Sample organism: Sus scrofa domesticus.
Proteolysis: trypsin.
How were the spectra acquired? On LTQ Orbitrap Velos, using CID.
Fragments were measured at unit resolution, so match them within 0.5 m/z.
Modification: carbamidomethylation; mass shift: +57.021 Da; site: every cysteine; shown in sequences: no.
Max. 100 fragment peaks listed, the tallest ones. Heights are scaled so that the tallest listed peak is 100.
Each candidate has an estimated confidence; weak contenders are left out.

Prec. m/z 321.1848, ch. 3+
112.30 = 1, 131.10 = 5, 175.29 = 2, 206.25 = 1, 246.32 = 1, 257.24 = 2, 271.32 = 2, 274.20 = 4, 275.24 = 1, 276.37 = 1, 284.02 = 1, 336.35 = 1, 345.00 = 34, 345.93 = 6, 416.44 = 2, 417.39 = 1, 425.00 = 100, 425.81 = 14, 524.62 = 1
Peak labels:
271.32 → y4++
345.00 → y5++
425.00 → y6++
274.20 → b2
Possible sequences:
- ICFLRPR - 99%
PTMs: only the fixed ones | Mass error: -0.2 ppm | Matched intensity: 77% | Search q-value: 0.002 | Neutral mass: 960.533 Da | Residues whose order the peaks leave open: L4-R7